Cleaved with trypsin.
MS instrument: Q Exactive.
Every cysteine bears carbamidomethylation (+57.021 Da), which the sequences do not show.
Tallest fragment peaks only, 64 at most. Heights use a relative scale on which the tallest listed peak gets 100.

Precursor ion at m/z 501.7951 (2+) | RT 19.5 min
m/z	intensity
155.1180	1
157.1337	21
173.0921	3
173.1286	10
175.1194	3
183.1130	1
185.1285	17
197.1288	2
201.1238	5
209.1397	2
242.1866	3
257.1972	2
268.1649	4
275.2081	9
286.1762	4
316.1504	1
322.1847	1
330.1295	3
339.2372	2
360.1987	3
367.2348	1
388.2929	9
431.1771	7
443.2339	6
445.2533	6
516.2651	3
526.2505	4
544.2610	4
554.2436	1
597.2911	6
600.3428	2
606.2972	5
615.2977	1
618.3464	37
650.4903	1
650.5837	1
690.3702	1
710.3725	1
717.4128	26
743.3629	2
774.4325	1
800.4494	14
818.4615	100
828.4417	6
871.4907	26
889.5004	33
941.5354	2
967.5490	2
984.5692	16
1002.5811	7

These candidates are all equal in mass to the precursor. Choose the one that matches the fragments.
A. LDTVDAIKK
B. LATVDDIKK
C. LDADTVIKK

B fits best. b and y ions matched to peaks: 6 for A, 10 for B and 5 for C.

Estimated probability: 0.99
Assignments:
157.1337,a2
173.0921,internal AT
173.1286,internal TV-CO
183.1130,internal TV-H2O
185.1285,b2
201.1238,internal TV
242.1866,internal IK
257.1972,y2-H2O
268.1649,b3-H2O
275.2081,y2
286.1762,b3
316.1504,internal TVD
330.1295,internal VDD
367.2348,b4-H2O
388.2929,y3
431.1771,internal TVDD
445.2533,y8^2
597.2911,b6-H2O
615.2977,b6
618.3464,y5
710.3725,b7-H2O
717.4128,y6
800.4494,y7-H2O
818.4615,y7
871.4907,y8-H2O
889.5004,y8
1002.5811,p